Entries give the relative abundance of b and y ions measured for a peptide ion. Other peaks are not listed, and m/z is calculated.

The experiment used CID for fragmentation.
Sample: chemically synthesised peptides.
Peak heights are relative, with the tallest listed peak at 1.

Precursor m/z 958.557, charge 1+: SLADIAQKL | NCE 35
```
(272.160 0.02) b3
(387.187 0.35) b4
(388.255 0.20) y3
(459.293 0.67) y4
(500.271 0.58) b5
(571.309 0.72) b6
(572.377 0.87) y5
(687.404 0.31) y6
(699.367 1.00) b7
(758.441 0.38) y7
(827.462 0.70) b8
(871.525 0.01) y8
```

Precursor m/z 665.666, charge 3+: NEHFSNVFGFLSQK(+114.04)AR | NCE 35
```
(244.093 0.02) b2
(246.156 0.08) y2
(308.680 0.01) y4++
(352.196 0.12) y5++
(381.152 0.04) b3
(408.738 0.11) y6++
(414.685 0.05) b7++
(482.272 0.11) y7++
(488.294 0.34) y3
(510.783 0.13) y8++
(516.730 0.11) b9++
(528.220 0.05) b4
(590.265 0.21) b10++
(615.252 0.05) b5
(616.353 0.40) y4
(633.851 0.08) y10++
(646.807 0.15) b11++
(690.323 0.16) b12++
(703.385 1.00) y5
(729.295 0.06) b6
(734.389 0.07) y12++
(754.352 0.05) b13++
(807.923 0.24) y13++
(816.469 0.34) y6
(828.363 0.27) b7
(875.421 0.18) b14++
(876.452 0.29) y14++
(910.939 0.26) b15++
(940.974 0.03) y15++
(963.537 0.07) y7
(975.432 0.13) b8
(1020.559 0.17) y8
(1032.453 0.19) b9
(1167.627 0.03) y9
(1179.522 0.15) b10
(1292.606 0.06) b11
(1379.638 0.01) b12
```

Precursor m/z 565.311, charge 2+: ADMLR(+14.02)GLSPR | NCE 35
```
(272.172 0.01) y2
(318.112 0.01) b3
(359.204 0.02) y3
(472.288 1.00) y4
(529.309 0.10) y5
(771.418 0.02) b7
(858.450 0.06) b8
```

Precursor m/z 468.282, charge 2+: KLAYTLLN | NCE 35
```
(133.061 0.05) y1
(242.186 0.04) b2
(246.145 0.16) y2
(313.223 0.09) b3
(359.229 0.10) y3
(402.255 0.11) b7++
(460.277 0.55) y4
(476.287 0.25) b4
(577.334 0.13) b5
(623.340 0.10) y5
(690.419 0.28) b6
(694.377 0.08) y6
(803.503 1.00) b7
(807.461 0.02) y7
```

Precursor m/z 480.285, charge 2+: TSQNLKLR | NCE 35
```
(175.119 0.42) y1
(189.087 0.16) b2
(288.203 0.58) y2
(317.146 0.11) b3
(322.216 0.11) y5++
(386.245 0.84) y6++
(393.229 0.11) b7++
(416.298 0.95) y3
(429.761 1.00) y7++
(431.188 0.32) b4
(529.382 0.63) y4
(544.273 0.32) b5
(643.425 0.95) y5
(672.367 0.11) b6
(771.484 0.47) y6
(785.452 0.37) b7
```

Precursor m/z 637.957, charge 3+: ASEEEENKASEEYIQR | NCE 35
```
(288.119 0.04) b3
(290.166 0.03) y4++
(303.178 0.38) y2
(354.687 0.04) y5++
(416.262 0.64) y3
(417.162 0.31) b4
(419.209 0.11) y6++
(459.196 0.08) b8++
(462.725 0.30) y7++
(494.715 0.18) b9++
(498.243 0.21) y8++
(538.231 0.29) b10++
(546.204 0.32) b5
(562.291 0.11) y9++
(579.325 1.00) y4
(602.752 0.42) b11++
(619.312 0.59) y10++
(667.273 0.31) b12++
(675.247 0.51) b6
(683.833 0.24) y11++
(708.367 0.63) y5
(748.805 0.54) b13++
(789.290 0.16) b7
(805.347 0.37) b14++
(812.876 0.54) y13++
(837.410 0.34) y6
(869.376 0.30) b15++
(877.397 0.79) y14++
(917.385 0.32) b8
(920.913 0.07) y15++
(924.442 0.30) y7
(988.422 0.25) b9
(995.479 0.10) y8
(1075.454 0.12) b10
(1204.496 0.04) b11
(1333.539 0.03) b12
```

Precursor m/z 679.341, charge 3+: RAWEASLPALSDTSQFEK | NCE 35
```
(276.155 0.04) y2
(351.172 0.03) b6++
(407.714 0.04) b7++
(423.224 0.23) y3
(456.240 0.08) b8++
(471.214 0.03) y8++
(491.759 0.27) b9++
(527.756 0.09) y9++
(543.267 0.04) b4
(548.301 0.70) b10++
(551.282 0.15) y4
(591.817 0.38) b11++
(611.801 1.00) y11++
(614.305 0.05) b5
(638.314 0.23) y5
(649.330 0.21) b12++
(699.854 0.40) b13++
(701.337 0.18) b6
(711.859 0.02) y13++
(739.362 0.19) y6
(743.370 0.12) b14++
(807.400 0.28) b15++
(811.899 0.01) y15++
(814.421 0.86) b7
(854.389 0.32) y7
(880.934 0.21) b16++
(904.939 0.05) y16++
(940.457 0.02) y17++
(941.421 0.47) y8
(945.455 0.68) b17++
(982.510 0.22) b9
(1054.505 0.08) y9
(1095.595 0.06) b10
(1125.542 0.03) y10
(1182.627 0.01) b11
(1222.595 0.13) y11
```

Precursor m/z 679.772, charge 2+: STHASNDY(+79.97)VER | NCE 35
```
(304.162 0.01) y2
(326.146 0.12) b3
(397.183 0.13) b4
(403.230 0.02) y3
(484.215 0.04) b5
(585.732 1.00) y9++
(592.716 0.02) b10++
(598.258 0.02) b6
(636.256 0.08) y10++
(646.260 0.14) y4
(713.285 0.06) b7
(761.287 0.06) y5
(875.329 0.12) y6
(956.315 0.01) b8
(962.362 0.51) y7
(1033.399 0.41) y8
(1055.383 0.02) b9
(1170.458 0.02) y9
(1184.426 0.05) b10
```

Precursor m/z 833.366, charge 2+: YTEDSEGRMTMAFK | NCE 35
```
(265.118 0.04) b2
(294.181 0.28) y2
(365.218 0.23) y3
(469.696 0.04) b8++
(471.238 0.06) y8++
(496.259 0.17) y4
(509.188 0.15) b4
(535.760 0.06) y9++
(579.276 0.85) y10++
(585.740 0.06) b10++
(596.220 0.09) b5
(597.307 0.13) y5
(636.789 0.36) y11++
(651.260 0.11) b11++
(686.779 1.00) b12++
(701.310 0.30) y12++
(725.262 0.04) b6
(728.347 0.19) y6
(751.834 0.49) y13++
(760.313 0.06) b13++
(782.284 0.06) b7
(938.385 0.23) b8
(941.470 0.45) y8
(1069.426 0.11) b9
(1070.512 0.19) y9
(1157.544 0.47) y10
(1170.473 0.23) b10
(1272.571 0.13) y11
(1301.514 0.32) b11
(1372.551 0.81) b12
(1401.614 0.09) y12
(1502.661 0.06) y13
(1519.619 0.66) b13
```

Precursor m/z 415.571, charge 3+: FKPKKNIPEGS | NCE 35
```
(163.071 0.11) y2
(187.115 0.02) b3++
(276.171 0.35) b2
(292.114 0.01) y3
(315.210 0.03) b5++
(372.698 0.05) y7++
(373.223 0.07) b3
(389.167 0.17) y4
(428.774 0.22) b7++
(477.300 0.32) b8++
(485.272 1.00) y9++
(501.318 0.03) b4
(502.251 0.03) y5
(541.821 0.60) b9++
(549.319 0.07) y10++
(570.332 0.54) b10++
(856.540 0.03) b7
```

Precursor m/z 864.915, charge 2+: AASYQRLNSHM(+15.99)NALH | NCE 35
```
(601.276 0.05) y5
(638.299 0.02) b11++
(677.337 0.05) b6
(695.320 0.08) b12++
(730.839 0.67) b13++
(738.335 0.05) y6
(787.381 1.00) b14++
(790.421 0.08) b7
(793.878 0.08) y13++
(825.367 0.12) y7
(904.464 0.12) b8
(991.496 0.10) b9
(1128.554 0.15) b10
(1275.590 0.05) b11
(1389.633 0.02) b12
(1460.670 0.05) b13
(1573.754 0.18) b14
```